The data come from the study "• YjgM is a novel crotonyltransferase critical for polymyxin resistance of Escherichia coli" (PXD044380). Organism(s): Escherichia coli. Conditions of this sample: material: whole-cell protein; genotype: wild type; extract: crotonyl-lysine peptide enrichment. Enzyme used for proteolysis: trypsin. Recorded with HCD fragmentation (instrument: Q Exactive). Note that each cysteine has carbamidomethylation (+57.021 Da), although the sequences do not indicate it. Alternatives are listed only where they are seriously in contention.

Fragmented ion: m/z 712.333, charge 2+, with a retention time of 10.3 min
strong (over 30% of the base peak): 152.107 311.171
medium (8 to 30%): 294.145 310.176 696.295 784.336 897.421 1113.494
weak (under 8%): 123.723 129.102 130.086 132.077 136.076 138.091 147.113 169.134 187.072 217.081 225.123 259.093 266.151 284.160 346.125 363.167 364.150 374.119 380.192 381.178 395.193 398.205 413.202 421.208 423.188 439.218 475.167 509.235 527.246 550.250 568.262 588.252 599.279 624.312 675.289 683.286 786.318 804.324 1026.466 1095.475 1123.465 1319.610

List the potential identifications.
NK(cr)SEITDEEYK (firm)

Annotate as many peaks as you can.
y1 +K 147.113, y2 +Y 310.176, y3 +E 439.218, y4 +E 568.262, y5 +D 683.286, y6 +T 784.336, y7 +I 897.421, y8 +E 1026.466, y9 +S 1113.494, b2 +NK(cr) 311.171, b3 +S 398.205, b4 +E 527.246, y1-H2O 129.102, y1-NH3 130.086, y3-H2O 421.208, y4-H2O 550.250, y9-H2O 1095.475, b2-NH3 294.145, b3-H2O 380.192, b3-NH3 381.178, b4-H2O 509.235, int(SE) 217.081, int(EE) 259.093, int(K(cr)S-H2O) 266.151, int(K(cr)S) 284.160, int(TDE) 346.125, int(DEE) 374.119, int(K(cr)SE-H2O) 395.193, int(K(cr)SE) 413.202, int(TDEE) 475.167, Imm-Y 136.076

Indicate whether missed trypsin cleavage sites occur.
Zero missed sites.

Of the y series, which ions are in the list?
y1, y2, y3, y4, y5, y6, y7, y8 and y9.